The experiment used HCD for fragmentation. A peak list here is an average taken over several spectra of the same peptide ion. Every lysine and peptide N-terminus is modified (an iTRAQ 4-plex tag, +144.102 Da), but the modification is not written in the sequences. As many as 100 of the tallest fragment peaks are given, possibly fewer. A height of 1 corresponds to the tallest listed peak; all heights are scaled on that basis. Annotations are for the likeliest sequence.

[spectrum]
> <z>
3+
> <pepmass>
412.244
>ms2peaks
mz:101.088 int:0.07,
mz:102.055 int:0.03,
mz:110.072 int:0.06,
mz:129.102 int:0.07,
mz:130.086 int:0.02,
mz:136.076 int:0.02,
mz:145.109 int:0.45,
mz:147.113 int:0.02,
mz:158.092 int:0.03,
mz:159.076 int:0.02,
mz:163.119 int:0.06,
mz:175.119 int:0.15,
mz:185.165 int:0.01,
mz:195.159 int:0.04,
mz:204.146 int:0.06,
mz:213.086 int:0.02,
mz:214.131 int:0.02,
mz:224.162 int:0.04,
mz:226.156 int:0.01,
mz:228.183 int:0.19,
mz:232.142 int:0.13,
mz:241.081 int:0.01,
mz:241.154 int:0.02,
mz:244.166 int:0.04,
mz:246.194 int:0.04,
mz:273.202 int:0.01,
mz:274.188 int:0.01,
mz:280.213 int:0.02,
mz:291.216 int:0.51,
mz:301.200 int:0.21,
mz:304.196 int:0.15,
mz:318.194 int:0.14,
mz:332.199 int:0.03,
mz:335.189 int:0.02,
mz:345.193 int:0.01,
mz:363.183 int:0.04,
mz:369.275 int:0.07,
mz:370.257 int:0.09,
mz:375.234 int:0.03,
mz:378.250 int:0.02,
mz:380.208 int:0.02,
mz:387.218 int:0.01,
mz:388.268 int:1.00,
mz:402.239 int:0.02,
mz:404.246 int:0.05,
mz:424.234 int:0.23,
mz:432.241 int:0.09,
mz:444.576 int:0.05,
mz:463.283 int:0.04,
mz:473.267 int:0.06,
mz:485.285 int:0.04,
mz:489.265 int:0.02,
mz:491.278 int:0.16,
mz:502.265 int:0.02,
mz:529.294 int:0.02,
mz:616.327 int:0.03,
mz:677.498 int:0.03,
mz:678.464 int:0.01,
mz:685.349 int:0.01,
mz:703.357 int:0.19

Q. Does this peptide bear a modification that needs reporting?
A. Modifications to report: none.

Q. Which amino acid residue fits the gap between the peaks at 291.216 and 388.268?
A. The step is 97.052; proline (P) has residue mass 97.053 and matches it.

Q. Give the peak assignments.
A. {"y1+ +K": 291.216, "y2+ +P": 388.268, "b1+ +S": 232.142, "b2+ +M": 363.183, "b3++ +K": 318.194, "b5++ +PD": 424.234, "y1-H2O+": 273.202, "y1-NH3+": 274.188, "y2-H2O+": 370.257, "y3-H2O+": 485.285, "a1+": 204.146, "a2+": 335.189, "internal-PD": 213.086, "internal-MK": 404.246, "internal-MKPD": 616.327, "cleaved tag": 145.109}

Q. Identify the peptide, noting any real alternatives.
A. SMKPDPK
Confidence in the match: almost certain

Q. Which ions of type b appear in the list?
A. b1, b2, b3 and b5.

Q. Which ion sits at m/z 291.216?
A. m/z 291.216 represents y1+, namely the last residue (K), charge 1+.

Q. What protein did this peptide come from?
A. 2-Cys peroxiredoxin BAS1, chloroplastic (BAS1, Q96291), residues 251 to 257 (not unique: other genes encoding it, 1).